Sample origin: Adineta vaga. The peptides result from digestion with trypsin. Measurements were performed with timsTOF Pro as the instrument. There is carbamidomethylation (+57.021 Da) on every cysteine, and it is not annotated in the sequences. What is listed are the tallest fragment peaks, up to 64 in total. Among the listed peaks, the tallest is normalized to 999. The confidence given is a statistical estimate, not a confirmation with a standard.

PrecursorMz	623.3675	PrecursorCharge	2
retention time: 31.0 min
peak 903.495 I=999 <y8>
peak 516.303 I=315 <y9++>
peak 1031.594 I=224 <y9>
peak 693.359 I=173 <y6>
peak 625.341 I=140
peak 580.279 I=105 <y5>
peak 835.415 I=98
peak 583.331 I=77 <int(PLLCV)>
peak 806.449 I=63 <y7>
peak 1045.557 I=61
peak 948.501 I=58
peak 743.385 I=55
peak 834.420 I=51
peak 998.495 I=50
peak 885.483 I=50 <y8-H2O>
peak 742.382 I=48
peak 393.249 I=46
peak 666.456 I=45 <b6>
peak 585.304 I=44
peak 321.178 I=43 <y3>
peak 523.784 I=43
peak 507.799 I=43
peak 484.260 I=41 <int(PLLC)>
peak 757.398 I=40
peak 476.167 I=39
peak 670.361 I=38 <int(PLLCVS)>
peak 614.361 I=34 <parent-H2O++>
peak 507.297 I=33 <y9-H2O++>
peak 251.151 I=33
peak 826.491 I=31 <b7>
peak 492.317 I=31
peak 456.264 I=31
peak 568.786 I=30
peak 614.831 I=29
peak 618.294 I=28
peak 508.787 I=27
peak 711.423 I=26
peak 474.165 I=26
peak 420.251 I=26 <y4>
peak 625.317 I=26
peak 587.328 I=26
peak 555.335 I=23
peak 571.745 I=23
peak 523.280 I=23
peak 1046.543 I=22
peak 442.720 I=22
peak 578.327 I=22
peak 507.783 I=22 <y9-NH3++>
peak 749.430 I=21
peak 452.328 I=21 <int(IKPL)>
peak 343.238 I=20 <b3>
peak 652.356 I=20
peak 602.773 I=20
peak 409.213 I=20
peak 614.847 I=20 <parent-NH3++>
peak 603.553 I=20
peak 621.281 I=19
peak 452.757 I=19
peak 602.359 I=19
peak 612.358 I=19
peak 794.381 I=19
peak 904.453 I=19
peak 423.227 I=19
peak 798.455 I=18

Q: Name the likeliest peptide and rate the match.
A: TIKPLLCVSSK (confident, 99%)